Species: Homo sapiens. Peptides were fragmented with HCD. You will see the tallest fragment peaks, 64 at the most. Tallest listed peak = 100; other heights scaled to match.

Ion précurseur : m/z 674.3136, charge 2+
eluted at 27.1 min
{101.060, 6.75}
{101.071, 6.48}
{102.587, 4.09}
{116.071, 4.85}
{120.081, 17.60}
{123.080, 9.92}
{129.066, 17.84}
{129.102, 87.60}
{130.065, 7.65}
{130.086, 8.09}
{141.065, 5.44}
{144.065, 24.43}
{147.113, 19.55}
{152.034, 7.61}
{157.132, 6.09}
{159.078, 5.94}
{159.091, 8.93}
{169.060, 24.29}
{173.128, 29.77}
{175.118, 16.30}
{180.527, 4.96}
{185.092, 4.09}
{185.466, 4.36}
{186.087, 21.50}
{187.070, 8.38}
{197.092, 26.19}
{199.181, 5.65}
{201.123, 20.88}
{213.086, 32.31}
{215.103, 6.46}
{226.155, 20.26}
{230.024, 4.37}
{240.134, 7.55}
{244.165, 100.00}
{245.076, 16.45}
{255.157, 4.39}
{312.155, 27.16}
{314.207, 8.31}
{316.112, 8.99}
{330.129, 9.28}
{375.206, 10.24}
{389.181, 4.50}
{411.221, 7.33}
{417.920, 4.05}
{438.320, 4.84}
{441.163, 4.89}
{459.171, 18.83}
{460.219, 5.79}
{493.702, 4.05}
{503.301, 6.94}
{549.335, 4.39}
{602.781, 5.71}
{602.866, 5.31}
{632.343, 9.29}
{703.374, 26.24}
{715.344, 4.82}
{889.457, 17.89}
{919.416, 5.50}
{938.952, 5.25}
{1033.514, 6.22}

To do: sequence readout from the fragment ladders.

Taking the precursor at m/z 674.3136 with its charge of 2+, we get a neutral mass of 1346.613 Da.

y ions in order from the C-terminus, measured from water plus a proton (19.018):
y1 147.113: +128.095 = K
y2 244.165: +97.052 = P
y3 375.206: +131.041 = M
y4 503.301: +128.095 = K
y5 632.343: +129.042 = E
y6 703.374: +71.031 = A
y7 889.457: +186.083 = W
Mass difference, last y ion to MH+: 458.16 = residues not identified by this step

b series from the N-terminal end, starting value H+ (1.007):
b1 144.065: +143.058 = T with the terminal +42.01
b2 215.103: +71.038 = A
b3 330.129: +115.026 = D
b4 459.171: +129.042 = E

The peptide in the match is [+42.0106]-TADEWAEKMPK, at 1346.618 Da by calculation.

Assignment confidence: 0.99
Explained peaks:
| m/z | ion |
|---|---|
| 244.165 | y2 |
| 129.102 | y1-H2O |
| 703.374 | y6 |
| 197.092 | b2-H2O |
| 144.065 | b1 |
| 226.155 | y2-H2O |
| 147.113 | y1 |
| 459.171 | b4 |
| 889.457 | y7 |
| 375.206 | y3 |
| 632.343 | y5 |
| 330.129 | b3 |
| 316.112 | int ADE |
| 159.091 | Imm-W |
| 130.086 | y1-NH3 |
| 503.301 | y4 |
| 215.103 | b2 |
| 460.219 | int AEKM |
| 602.781 | y10++ |
| 441.163 | b4-H2O |
| 116.071 | a1 |